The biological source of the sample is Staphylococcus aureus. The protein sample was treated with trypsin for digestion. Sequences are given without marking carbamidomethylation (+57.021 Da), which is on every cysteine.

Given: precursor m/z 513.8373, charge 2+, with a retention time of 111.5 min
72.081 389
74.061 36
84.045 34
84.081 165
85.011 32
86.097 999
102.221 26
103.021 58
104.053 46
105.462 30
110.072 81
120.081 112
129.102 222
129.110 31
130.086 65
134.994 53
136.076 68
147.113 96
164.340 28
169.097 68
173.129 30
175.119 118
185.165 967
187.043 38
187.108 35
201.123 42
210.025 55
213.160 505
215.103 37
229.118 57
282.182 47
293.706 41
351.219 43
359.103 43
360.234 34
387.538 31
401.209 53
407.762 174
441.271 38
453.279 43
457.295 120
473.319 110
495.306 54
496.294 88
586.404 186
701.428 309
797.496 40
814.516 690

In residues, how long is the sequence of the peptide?
9 residues.

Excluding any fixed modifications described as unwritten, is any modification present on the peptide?
No, there is none to report.

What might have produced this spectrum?
LVLDLIRGK
P(correct): 99%

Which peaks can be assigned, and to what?
- 147.11: y1
- 360.23: y3
- 473.32: y4
- 586.40: y5
- 293.71: y5 2+
- 701.43: y6
- 351.22: y6 2+
- 814.52: y7
- 407.76: y7 2+
- 457.30: y8 2+
- 213.16: b2
- 441.27: b4
- 129.10: y1-H2O
- 130.09: y1-NH3
- 187.11: y2-NH3
- 797.50: y7-NH3
- 185.17: a2
- 201.12: int LD-CO
- 229.12: int LD
- 72.08: imm V
- 84.08: imm K-NH3
- 86.10: imm L/I